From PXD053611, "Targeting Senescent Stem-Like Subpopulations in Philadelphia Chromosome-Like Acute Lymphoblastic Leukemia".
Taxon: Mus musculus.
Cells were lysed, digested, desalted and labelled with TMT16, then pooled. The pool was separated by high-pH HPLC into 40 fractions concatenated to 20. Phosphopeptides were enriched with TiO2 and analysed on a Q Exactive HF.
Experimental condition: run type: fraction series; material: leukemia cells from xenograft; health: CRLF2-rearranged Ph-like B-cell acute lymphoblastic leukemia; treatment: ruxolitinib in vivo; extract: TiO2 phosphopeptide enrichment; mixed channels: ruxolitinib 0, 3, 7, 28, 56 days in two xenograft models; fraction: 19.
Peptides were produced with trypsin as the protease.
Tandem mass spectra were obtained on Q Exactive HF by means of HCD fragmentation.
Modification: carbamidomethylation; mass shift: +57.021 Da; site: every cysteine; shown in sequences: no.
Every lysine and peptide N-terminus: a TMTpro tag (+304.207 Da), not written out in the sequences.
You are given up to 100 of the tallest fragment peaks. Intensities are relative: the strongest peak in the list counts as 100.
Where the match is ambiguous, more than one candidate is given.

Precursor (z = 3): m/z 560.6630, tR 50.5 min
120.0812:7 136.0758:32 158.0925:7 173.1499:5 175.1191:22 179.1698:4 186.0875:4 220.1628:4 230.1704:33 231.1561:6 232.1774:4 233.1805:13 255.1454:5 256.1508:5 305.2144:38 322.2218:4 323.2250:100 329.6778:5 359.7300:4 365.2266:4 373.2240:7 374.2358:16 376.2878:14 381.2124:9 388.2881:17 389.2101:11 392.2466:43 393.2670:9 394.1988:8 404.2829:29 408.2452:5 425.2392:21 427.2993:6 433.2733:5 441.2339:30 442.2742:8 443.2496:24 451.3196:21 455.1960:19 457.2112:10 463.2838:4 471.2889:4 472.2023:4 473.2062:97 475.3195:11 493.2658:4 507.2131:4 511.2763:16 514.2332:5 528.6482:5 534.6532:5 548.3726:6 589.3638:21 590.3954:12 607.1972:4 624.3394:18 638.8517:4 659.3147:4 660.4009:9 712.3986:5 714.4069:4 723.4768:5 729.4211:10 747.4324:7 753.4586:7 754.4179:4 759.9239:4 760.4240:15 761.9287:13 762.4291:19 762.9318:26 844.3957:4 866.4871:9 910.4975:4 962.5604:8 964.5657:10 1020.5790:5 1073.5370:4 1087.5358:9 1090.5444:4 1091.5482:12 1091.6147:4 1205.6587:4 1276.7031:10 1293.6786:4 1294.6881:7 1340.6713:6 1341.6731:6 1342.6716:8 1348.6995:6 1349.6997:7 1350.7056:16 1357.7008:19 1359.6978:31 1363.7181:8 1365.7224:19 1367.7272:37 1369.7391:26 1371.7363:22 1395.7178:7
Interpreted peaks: {"immonium Y": 136.0758, "cleaved tag": 305.2144, "a_1": 376.2878, "b_1": 404.2829, "y_1": 451.3196, "b_2": 475.3195, "b_3": 589.3638, "y_2-NH3": 590.3954, "y_8 2+": 638.8517, "b_4": 660.4009, "b_5-H2O": 729.4211, "b_5": 747.4324, "y_3-NH3": 753.4586, "b_6": 910.4975, "y_5": 1020.5790, "y_6": 1091.6147, "y_7": 1205.6587, "y_8": 1276.7031}
Candidate peptides:
1) VANASYYRK (confident)
Calculated monoisotopic mass: 1678.9652 Da
Precursor error: +1.2 ppm
Bond coverage: 7 of 8
Protein match: U2 snRNP-associated SURP motif-containing protein (U2surp, Q6NV83)
Residues: 609-617
Order taken from the database: Y7-R8